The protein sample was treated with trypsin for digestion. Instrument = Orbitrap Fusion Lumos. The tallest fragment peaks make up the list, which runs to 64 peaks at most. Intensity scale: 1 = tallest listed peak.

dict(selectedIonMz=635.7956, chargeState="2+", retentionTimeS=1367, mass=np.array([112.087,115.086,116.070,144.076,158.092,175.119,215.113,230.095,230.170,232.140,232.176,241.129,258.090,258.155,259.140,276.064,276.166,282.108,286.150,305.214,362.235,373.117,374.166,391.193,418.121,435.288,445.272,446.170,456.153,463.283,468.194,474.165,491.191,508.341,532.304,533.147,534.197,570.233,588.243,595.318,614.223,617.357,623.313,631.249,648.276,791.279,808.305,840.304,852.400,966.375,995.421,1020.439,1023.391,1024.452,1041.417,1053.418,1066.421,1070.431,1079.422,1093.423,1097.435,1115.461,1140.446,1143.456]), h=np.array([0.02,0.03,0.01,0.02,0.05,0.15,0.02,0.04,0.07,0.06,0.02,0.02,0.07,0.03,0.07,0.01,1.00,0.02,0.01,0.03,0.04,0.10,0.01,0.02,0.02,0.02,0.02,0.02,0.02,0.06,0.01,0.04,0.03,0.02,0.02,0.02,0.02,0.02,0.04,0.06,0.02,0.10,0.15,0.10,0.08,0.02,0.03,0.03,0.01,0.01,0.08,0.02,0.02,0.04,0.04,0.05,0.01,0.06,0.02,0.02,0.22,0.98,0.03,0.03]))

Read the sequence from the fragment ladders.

Precursor record: m/z 635.7956 | charge 2+ | neutral mass 1269.577 Da.

Starting from water plus a proton (19.018), the y series reads from the C-terminus:
y1 175.119: +156.101 = R
y2 276.166: +101.047 = T
y3 391.193: +115.027 = D
y5 648.276: +257.083 = a gap that could be C(+57.02) + P, or E + Q
y6 808.305: +160.029 = C(+57.02)
Step from the final y ion to the whole peptide (MH+): 462.28 = a gap that could be A + S, or G + T, after taking off the terminal +304.21

b series, N-terminal end first, starting from the mass of a proton (1.007):
b1 362.235: +361.228 = G with the terminal +304.21
b2 463.283: +101.048 = T
b3 623.313: +160.030 = C(+57.02)
b 995.421: +372.108 = an open gap
What is left from the last b ion to MH+ less water: 257.15 = a gap that could be R + T

Partial sequence: [TMTpro]-GTC[Carbamidomethyl]<257.083>DTR.

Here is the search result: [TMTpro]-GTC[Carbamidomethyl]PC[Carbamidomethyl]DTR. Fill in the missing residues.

The gap of 257.083 is PC[Carbamidomethyl], calculated 257.083.
Total: 1269.577 Da calculated, 1269.577 Da from the precursor.

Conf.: 0.99
What each peak is: 112.087 immonium R-17 | 158.092 y1-17 | 175.119 y1 | 230.095 internal C[Carbamidomethyl]P-28 | 258.090 internal C[Carbamidomethyl]P | 258.155 y2-18 | 259.140 y2-17 | 276.064 internal C[Carbamidomethyl]D | 276.166 y2 | 305.214 tag ion | 362.235 b1 | 373.117 internal PC[Carbamidomethyl]D | 374.166 y3-17 | 391.193 y3 | 418.121 internal C[Carbamidomethyl]PC[Carbamidomethyl] | 435.288 a2 | 445.272 b2-18 | 446.170 y7-18(2+) | 463.283 b2 | 474.165 internal PC[Carbamidomethyl]DT | 533.147 internal C[Carbamidomethyl]PC[Carbamidomethyl]D | 534.197 y4-17 | 595.318 a3 | 623.313 b3 | 631.249 y5-17 | 648.276 y5 | 791.279 y6-17 | 808.305 y6 | 995.421 b6